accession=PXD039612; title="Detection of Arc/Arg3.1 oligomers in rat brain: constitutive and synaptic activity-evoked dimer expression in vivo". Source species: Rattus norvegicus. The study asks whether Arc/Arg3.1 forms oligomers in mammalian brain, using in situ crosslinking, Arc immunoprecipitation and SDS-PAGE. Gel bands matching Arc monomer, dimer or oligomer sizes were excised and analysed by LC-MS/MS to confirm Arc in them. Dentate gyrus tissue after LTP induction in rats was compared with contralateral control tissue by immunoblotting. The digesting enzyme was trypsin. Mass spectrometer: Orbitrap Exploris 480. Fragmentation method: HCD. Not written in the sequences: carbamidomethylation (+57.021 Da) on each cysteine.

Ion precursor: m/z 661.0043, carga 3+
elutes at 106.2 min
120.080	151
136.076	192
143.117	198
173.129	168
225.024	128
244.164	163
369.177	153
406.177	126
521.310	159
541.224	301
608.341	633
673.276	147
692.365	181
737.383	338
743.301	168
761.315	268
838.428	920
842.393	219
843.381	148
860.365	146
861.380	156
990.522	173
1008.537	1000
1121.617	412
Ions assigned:
521.310  y4
608.341  y5
737.383  y6
838.428  y7
1008.537  y9
1121.617  y10
761.315  b8
990.522  y9-18
369.177  b4-18
541.224  b6-18
743.301  b8-18
120.080  immonium F
Rank 1: EGSIGDMAVLGITESFQVK - fairly high
Modifications: none | Error: +1.9 ppm | Source protein: T-complex protein 1 subunit beta (Cct2, Q5XIM9) | Species: Rattus norvegicus | Order not shown by the fragments: E1-A8, G11-I12, F16-K19